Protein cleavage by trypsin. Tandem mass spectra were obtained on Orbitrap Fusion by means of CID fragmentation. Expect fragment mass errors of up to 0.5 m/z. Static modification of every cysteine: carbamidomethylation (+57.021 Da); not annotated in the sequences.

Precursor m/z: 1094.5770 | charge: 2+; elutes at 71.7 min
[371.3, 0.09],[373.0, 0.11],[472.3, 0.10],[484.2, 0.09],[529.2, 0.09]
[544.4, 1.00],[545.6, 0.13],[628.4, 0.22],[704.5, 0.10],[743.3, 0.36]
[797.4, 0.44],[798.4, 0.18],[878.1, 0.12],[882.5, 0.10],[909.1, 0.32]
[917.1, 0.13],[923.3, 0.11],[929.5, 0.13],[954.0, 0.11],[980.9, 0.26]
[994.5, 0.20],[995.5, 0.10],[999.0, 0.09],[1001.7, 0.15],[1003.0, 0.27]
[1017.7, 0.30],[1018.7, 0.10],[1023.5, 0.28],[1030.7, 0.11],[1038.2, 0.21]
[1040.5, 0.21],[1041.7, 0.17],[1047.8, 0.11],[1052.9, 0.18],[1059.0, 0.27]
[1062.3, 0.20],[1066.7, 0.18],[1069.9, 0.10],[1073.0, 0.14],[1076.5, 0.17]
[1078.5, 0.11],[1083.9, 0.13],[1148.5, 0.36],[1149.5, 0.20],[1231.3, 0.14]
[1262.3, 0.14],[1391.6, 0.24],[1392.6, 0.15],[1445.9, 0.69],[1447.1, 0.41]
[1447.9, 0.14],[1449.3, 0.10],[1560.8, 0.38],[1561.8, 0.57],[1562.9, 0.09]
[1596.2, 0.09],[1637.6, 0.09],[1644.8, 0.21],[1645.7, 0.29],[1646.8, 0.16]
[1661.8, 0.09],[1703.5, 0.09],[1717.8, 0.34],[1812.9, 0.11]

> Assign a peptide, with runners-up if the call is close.
  AMAVVGVDPSIMGYGPVPATQK - secure, 99%

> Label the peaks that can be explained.
544.4 y5, 797.4 y8, 1017.7 y10, 1148.5 y11, 1445.9 y14, 1560.8 y15, 1059.0 y21++, 373.0 b4, 472.3 b5, 529.2 b6, 628.4 b7, 743.3 b8, 1040.5 b11, 1391.6 b14, 1644.8 b17, 1812.9 b19, 545.6 y5 isotope, 798.4 y8 isotope, 1018.7 y10 isotope, 1149.5 y11 isotope, 1392.6 b14 isotope

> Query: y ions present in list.
y5, y8, y10, y11, y14, y15 and y21.

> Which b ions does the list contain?
b4, b5, b6, b7, b8, b11, b14, b17 and b19.

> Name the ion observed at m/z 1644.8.
Assignment for m/z 1644.8: b17, i.e. the first 17 residues (AMAVVGVDPSIMGYGPV), charge 1+.